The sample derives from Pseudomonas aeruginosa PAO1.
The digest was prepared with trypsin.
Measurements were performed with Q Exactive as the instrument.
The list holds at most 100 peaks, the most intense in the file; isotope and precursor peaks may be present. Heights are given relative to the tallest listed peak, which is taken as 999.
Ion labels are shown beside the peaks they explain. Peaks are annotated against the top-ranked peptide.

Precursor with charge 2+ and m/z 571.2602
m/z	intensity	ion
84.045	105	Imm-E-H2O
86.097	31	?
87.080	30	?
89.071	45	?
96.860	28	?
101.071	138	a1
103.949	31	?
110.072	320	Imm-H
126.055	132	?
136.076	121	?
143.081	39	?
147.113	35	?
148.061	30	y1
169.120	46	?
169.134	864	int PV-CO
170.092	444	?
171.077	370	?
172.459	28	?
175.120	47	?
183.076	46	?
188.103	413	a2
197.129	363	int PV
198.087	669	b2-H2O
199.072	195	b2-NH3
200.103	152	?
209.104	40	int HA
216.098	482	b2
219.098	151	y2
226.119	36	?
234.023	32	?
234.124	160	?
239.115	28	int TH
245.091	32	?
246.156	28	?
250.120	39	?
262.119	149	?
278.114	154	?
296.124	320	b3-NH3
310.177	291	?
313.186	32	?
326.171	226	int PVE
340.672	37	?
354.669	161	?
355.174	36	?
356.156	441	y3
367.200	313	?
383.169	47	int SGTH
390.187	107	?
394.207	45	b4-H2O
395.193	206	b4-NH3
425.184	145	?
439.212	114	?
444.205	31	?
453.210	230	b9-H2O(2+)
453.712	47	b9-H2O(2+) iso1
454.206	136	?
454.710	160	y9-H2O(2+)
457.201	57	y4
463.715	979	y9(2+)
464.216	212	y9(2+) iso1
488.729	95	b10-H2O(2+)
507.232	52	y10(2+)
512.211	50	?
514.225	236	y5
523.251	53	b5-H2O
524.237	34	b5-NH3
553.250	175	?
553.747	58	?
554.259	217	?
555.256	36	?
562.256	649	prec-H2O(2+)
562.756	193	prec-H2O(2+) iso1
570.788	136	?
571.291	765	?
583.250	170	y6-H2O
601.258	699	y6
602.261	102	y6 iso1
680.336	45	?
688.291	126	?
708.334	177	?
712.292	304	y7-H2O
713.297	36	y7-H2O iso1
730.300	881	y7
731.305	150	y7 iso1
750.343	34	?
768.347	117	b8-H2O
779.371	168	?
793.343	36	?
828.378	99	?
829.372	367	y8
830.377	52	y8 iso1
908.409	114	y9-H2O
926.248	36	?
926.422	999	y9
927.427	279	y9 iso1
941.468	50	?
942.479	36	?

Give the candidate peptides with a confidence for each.
QSPVESGTHAE
Certainty: secure, 99%
Close rivals: none